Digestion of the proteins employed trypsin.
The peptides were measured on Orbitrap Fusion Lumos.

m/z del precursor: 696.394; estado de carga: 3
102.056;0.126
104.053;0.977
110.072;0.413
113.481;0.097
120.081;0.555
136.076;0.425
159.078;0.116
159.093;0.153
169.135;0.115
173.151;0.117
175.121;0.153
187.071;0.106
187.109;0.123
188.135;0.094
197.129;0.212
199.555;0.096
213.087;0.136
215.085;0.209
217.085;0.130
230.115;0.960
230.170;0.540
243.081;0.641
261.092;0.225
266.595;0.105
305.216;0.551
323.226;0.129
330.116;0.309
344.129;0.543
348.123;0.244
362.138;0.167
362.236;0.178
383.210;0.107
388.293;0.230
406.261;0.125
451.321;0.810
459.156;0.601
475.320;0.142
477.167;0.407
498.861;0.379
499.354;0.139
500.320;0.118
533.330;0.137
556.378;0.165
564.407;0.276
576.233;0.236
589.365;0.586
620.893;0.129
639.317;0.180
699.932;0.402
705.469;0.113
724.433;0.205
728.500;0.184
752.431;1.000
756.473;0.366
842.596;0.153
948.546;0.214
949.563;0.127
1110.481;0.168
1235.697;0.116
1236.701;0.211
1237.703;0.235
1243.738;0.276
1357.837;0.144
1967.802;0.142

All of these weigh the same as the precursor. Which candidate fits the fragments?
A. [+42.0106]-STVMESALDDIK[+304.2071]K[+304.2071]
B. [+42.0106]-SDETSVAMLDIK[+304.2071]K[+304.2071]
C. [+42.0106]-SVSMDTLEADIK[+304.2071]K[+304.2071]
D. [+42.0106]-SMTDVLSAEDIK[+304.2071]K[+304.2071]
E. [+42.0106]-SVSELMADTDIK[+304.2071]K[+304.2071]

Select D ([+42.0106]-SMTDVLSAEDIK[+304.2071]K[+304.2071]).

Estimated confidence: highly likely
Identified fragments:
102.056  a1
104.053  imm. M
243.081  b2-H2O
261.092  b2
305.216  whole tag
330.116  int MTD-H2O
344.129  b3-H2O
348.123  int MTD
362.138  b3
451.321  y1
459.156  b4-H2O
477.167  b4
498.861  y3²⁺
556.378  y4²⁺
576.233  b5
620.893  y5²⁺
699.932  y7²⁺
756.473  y8²⁺